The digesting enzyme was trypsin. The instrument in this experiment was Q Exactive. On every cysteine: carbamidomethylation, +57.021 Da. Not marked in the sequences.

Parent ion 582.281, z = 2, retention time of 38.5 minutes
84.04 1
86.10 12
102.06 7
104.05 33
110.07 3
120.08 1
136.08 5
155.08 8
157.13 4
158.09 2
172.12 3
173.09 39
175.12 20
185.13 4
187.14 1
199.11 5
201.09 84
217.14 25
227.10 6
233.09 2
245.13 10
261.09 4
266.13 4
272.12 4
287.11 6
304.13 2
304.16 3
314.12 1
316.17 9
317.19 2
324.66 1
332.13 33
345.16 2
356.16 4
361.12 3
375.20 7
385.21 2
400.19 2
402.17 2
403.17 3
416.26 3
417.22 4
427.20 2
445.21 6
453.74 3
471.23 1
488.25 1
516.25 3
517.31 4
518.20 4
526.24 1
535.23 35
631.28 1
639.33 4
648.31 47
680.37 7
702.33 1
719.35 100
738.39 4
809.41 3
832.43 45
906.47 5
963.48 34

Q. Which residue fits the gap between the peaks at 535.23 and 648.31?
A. A difference of 113.08 is observed; it matches leucine or isoleucine (L/I), residue mass 113.08.

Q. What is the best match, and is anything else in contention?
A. AEMLAICAER (very strong, 99%)

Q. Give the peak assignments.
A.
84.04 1 imm E-H2O
86.10 12 imm L/I
102.06 7 imm E
104.05 33 imm M
110.07 3 ?
120.08 1 ?
136.08 5 ?
155.08 8 ?
157.13 4 internal LA-CO
158.09 2 y1-NH3
172.12 3 ?
173.09 39 a2
175.12 20 y1
185.13 4 internal LA
187.14 1 ?
199.11 5 ?
201.09 84 b2
217.14 25 internal ML-CO
227.10 6 ?
233.09 2 internal EM-CO
245.13 10 internal ML
261.09 4 internal EM
266.13 4 ?
272.12 4 ?
287.11 6 ?
304.13 2 a3
304.16 3 y2
314.12 1 b3-H2O
316.17 9 internal MLA
317.19 2 ?
324.66 1 y5++
332.13 33 b3
345.16 2 internal AIC
356.16 4 ?
361.12 3 internal CAE
375.20 7 y3
385.21 2 ?
400.19 2 ?
402.17 2 ?
403.17 3 ?
416.26 3 ?
417.22 4 a4
427.20 2 b4-H2O
445.21 6 b4
453.74 3 ?
471.23 1 ?
488.25 1 a5
516.25 3 b5
517.31 4 ?
518.20 4 y4-NH3
526.24 1 ?
535.23 35 y4
631.28 1 y5-NH3
639.33 4 ?
648.31 47 y5
680.37 7 ?
702.33 1 ?
719.35 100 y6
738.39 4 ?
809.41 3 ?
832.43 45 y7
906.47 5 ?
963.48 34 y8
Another precursor seems to contribute: GAHPYLVTPEYTVAAR [z=3] - 266.13 b3 | 317.19 y3 | 416.26 y4 | 517.31 y5 | 526.24 b5 | 639.33 b6 | 680.37 y6 | 738.39 b7 | 809.41 y7 | 906.47 y8